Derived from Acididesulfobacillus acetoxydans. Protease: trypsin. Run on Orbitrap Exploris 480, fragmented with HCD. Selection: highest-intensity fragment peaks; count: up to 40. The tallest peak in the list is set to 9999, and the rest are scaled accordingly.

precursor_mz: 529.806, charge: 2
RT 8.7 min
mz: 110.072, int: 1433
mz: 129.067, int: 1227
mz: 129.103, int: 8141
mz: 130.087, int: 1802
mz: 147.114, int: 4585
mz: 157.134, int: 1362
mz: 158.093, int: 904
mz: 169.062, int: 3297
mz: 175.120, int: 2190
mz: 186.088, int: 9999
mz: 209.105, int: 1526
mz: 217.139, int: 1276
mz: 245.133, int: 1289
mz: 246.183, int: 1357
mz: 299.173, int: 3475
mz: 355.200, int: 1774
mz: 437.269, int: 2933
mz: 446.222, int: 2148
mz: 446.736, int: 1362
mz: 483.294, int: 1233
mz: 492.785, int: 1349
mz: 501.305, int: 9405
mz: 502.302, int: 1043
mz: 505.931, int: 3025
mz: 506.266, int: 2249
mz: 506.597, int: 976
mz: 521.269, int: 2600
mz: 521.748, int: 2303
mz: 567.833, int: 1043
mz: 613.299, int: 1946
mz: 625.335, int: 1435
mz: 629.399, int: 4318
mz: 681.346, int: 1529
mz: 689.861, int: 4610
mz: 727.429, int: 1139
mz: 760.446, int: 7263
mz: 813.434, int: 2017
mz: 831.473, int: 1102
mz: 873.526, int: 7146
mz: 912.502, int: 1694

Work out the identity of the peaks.
| m/z | ion |
|---|---|
| 147.114 | y1 |
| 246.183 | y2 |
| 501.305 | y5 |
| 629.399 | y6 |
| 760.446 | y7 |
| 873.526 | y8 |
| 437.269 | y8^2 |
| 186.088 | b2 |
| 299.173 | b3 |
| 813.434 | b8 |
| 912.502 | b9 |
| 129.103 | y1-H2O |
| 130.087 | y1-NH3 |
| 483.294 | y5-H2O |
| 492.785 | y9-NH3^2 |
| 169.062 | b2-NH3 |
| 158.093 | a2 |
| 217.139 | int. LM-CO |
| 245.133 | int. LM |
| 355.200 | int. PSAV |

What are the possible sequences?
GQLMKPSAVK (confidence 0.99)

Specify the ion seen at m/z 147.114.
The ion observed at m/z 147.114 is y1. It represents the last residue (K), charge 1+.

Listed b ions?
b2, b3, b8 and b9.

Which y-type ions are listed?
y1, y2, y5, y6, y7 and y8.

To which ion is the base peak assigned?
m/z 186.088: b2, the first 2 residues (GQ), charge 1+.